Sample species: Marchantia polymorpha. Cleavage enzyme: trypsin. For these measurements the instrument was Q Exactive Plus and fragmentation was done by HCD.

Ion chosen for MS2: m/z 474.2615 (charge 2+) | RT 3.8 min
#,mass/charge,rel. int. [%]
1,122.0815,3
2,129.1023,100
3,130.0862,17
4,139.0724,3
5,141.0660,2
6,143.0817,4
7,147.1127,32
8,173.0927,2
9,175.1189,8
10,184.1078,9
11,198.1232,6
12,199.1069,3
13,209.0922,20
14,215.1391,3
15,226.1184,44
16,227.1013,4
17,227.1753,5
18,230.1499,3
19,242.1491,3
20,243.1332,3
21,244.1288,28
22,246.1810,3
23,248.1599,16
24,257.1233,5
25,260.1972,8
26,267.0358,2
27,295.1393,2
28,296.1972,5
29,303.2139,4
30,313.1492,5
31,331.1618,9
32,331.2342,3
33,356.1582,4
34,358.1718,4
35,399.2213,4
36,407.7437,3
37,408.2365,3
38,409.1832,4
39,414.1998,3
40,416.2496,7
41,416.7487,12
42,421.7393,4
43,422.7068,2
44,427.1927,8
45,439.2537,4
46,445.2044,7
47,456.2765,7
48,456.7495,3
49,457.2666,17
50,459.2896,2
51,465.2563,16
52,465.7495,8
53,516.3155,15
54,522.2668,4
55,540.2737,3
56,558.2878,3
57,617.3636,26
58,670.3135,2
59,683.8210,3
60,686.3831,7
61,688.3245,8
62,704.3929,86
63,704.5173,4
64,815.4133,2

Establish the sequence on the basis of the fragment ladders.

The precursor's neutral mass is 946.508 Da, given m/z 474.2615 and charge 2+.

From the C-terminus, the y series, with water plus one proton (19.018) as its origin:
y1 147.1127: +128.0949 = K
y2 260.1972: +113.0845 = L/I
y3 331.2342: +71.0370 = A
y(n) 459.2896: +128.0554 = a gap (could be Q, or A + G, in either order)
y(n) 516.3155: +57.0259 = G
y(n) 617.3636: +101.0481 = T
y(n) 704.3929: +87.0293 = S
MH+ - last y ion: 243.12 = a gap (could be D + K, or R + S, in either order)

The b series is read from the N-terminus and starts from a proton (1.007):
b2 244.1288: +243.1215 = a gap (could be D + K, or R + S, in either order)
b3 331.1618: +87.0330 = S
b(n) 688.3245: +357.1627 = a gap, not read here
MH+ minus water minus the last b ion: 241.18 = a gap (could be K + L/I, in either order)

From these steps alone: <243.1215>STG<128.0554>ALK. L is written for L/I.

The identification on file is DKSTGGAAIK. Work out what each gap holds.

The gap of 243.1215 is DK, calculated 243.122.
The gap of 128.0554 is GA, calculated 128.059.
Total: 946.508 Da calculated, 946.508 Da from the precursor.

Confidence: secure
Peak labels: 147.1127 [y1+ +K] | 260.1972 [y2+ +I] | 331.2342 [y3+ +A] | 459.2896 [y5+ +GA] | 230.1499 [y5++] | 516.3155 [y6+ +G] | 617.3636 [y7+ +T] | 704.3929 [y8+ +S] | 416.7487 [y9++ +K] | 244.1288 [b2+ +DK] | 331.1618 [b3+ +S] | 688.3245 [b8+] | 129.1023 [y1-H2O+] | 130.0862 [y1-NH3+] | 686.3831 [y8-H2O+] | 407.7437 [y9-H2O++] | 408.2365 [y9-NH3++] | 226.1184 [b2-H2O+] | 227.1013 [b2-NH3+] | 313.1492 [b3-H2O+] | 414.1998 [b4-H2O+] | 670.3135 [b8-H2O+] | 465.2563 [precursor-H2O++] | 465.7495 [precursor-NH3++] | 143.0817 [int(AA)] | 257.1233 [int(GGAA)]